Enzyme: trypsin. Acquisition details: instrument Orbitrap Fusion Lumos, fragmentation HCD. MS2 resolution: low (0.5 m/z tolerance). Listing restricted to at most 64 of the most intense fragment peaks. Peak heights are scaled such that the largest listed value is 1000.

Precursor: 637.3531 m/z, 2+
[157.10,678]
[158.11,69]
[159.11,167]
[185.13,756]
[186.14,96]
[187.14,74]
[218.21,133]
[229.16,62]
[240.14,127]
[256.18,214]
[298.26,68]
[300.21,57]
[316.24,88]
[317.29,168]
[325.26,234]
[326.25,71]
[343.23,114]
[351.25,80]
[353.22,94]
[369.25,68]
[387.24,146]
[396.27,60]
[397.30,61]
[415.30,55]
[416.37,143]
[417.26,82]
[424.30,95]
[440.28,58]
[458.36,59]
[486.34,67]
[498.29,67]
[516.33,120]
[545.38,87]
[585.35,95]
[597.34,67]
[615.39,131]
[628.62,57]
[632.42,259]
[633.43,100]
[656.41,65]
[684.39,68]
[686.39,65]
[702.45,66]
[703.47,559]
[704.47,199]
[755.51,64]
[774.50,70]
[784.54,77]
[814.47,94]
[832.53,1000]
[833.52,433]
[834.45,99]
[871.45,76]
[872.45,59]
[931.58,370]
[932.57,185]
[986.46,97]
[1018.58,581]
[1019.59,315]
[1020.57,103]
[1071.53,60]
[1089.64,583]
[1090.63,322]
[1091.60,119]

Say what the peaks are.
y2 (218.21), y3 (317.29), y4 (416.37), y5 (545.38), y6 (632.42), y7 (703.47), y8 (832.53), y9 (931.58), y10 (1018.58), y11 (1089.64), b2 (185.13), b3 (256.18), b4 (343.23), y3-NH3 (300.21), y6-NH3 (615.39), y7-NH3 (686.39), y8-H2O (814.47), y11-H2O (1071.53), b4-H2O (325.26), b5-H2O (424.30), a2 (157.10), prec-H2O^2 (628.62), y6 isotope (633.43), y7 isotope (704.47), y8 isotope (833.52), y9 isotope (932.57), y10 isotope (1019.59), y11 isotope (1090.63)

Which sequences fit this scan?
ALASVEASEVVAK 0.99

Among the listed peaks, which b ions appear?
b2, b3 and b4.

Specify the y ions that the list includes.
y2, y3, y4, y5, y6, y7, y8, y9, y10 and y11.

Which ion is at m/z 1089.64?
The m/z 1089.64 peak is y11, meaning the last 11 residues (ASVEASEVVAK), charge 1+.

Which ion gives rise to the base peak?
The peak at m/z 832.53 is the ion y8, which here means the last 8 residues (EASEVVAK), charge 1+.